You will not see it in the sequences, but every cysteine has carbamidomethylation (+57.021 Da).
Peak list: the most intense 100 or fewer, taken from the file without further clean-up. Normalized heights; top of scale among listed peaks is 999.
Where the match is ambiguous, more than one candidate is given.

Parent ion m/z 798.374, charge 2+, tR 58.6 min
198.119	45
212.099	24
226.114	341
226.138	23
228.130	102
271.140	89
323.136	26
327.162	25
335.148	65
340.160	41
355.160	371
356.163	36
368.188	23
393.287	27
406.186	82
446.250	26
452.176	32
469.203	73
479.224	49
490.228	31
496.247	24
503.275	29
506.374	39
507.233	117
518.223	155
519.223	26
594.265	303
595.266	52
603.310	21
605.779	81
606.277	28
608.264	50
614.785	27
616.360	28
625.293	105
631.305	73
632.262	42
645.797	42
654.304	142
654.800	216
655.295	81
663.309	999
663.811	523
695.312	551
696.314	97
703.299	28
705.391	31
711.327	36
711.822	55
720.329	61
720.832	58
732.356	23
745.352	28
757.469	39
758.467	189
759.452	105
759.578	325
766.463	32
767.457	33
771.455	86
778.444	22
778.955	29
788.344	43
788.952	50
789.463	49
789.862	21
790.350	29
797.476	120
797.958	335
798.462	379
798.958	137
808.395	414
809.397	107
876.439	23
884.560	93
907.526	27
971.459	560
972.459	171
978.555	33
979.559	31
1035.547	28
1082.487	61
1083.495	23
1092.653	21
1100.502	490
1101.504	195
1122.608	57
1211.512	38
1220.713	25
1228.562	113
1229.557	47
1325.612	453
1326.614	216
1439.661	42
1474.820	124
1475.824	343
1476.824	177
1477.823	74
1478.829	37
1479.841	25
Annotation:
335.148	y2
406.186	y3
507.233	y4
594.265	y5
695.312	y6
808.395	y7
971.459	y8
1100.502	y9
1228.562	y10
614.785	y10²⁺
1325.612	y11
663.309	y11²⁺
1439.661	y12
720.329	y12²⁺
271.140	b2
368.188	b3
496.247	b4
625.293	b5
1082.487	y9-H2O
605.779	y10-H2O²⁺
654.304	y11-H2O²⁺
654.800	y11-NH3²⁺
711.327	y12-H2O²⁺
711.822	y12-NH3²⁺
479.224	b4-NH3
608.264	b5-NH3
789.862	precursor-NH3²⁺
340.160	int NPQ
355.160	int PQE
469.203	int NPQE
518.223	int PQEY
631.305	int PQEYL
732.356	int PQEYLT
356.163	int PQE M+1
519.223	int PQEY M+1
595.266	y5 M+1
606.277	y10-H2O²⁺ M+1
663.811	y11²⁺ M+1
696.314	y6 M+1
720.832	y12²⁺ M+1
809.397	y7 M+1
972.459	y8 M+1
1083.495	y9-H2O M+1
1101.504	y9 M+1
1229.557	y10 M+1
1326.614	y11 M+1
First choice: [Carbamyl]-LNPQEYLTSTACR [very strong, 99%]
Modifications: carbamylation on the N-terminus; Formula: C66H106N20O24S; Calculated mass: 1594.7410 Da; Backbone bonds with an ion: 11 of 12; Order not shown by the fragments: C12-R13

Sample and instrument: The sample material stems from Homo sapiens. Sample conditions: strain: BT-474; material: cultured breast cancer cells; extract: full proteome, hydrophilic strong anion exchange fractionation; fraction: 6. Cleavage enzyme: trypsin. The fragmentation method was HCD.